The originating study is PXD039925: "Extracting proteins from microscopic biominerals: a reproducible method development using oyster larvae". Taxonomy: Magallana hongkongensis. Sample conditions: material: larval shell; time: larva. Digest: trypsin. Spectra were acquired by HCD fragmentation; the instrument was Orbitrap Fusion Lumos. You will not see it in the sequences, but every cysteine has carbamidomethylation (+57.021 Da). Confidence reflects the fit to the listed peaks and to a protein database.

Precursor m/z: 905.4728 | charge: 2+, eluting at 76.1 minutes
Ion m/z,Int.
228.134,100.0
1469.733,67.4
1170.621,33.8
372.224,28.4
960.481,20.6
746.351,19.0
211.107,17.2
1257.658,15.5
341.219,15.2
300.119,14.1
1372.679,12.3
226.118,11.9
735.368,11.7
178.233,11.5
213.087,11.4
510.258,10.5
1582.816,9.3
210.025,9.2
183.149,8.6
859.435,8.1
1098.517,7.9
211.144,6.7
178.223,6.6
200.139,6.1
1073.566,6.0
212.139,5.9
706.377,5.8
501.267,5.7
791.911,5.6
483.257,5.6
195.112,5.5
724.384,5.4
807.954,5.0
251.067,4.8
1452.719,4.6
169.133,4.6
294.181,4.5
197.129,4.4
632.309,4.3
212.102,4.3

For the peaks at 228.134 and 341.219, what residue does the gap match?
The gap is 113.085, which matches leucine or isoleucine (L/I), residue mass 113.084.

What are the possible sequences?
1. VQLPDSPITINMEPQK: 99%

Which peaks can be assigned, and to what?
y3: 372.224
y4: 501.267
y5: 632.309
y6: 746.351
y7: 859.435
y8: 960.481
y9: 1073.566
y10: 1170.621
y11: 1257.658
y12: 1372.679
y13: 1469.733
y13++: 735.368
y14: 1582.816
y14++: 791.911
b2: 228.134
b3: 341.219
y4-H2O: 483.257
b2-NH3: 211.107
a2: 200.139
int. LP-CO: 183.149
int. LP: 211.144
int. PD: 213.087
int. PQ: 226.118
int. PDS: 300.119
int. PDSPI: 510.258

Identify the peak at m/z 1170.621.
The peak at m/z 1170.621 comes from y10, that is, the last 10 residues (PITINMEPQK), charge 1+.

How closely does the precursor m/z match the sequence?
Compared with the calculated m/z (905.4744), the error amounts to -1.8 ppm.

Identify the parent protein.
Cartilage matrix protein (A0A8W8N6E5, Magallana gigas), residues 25 to 40.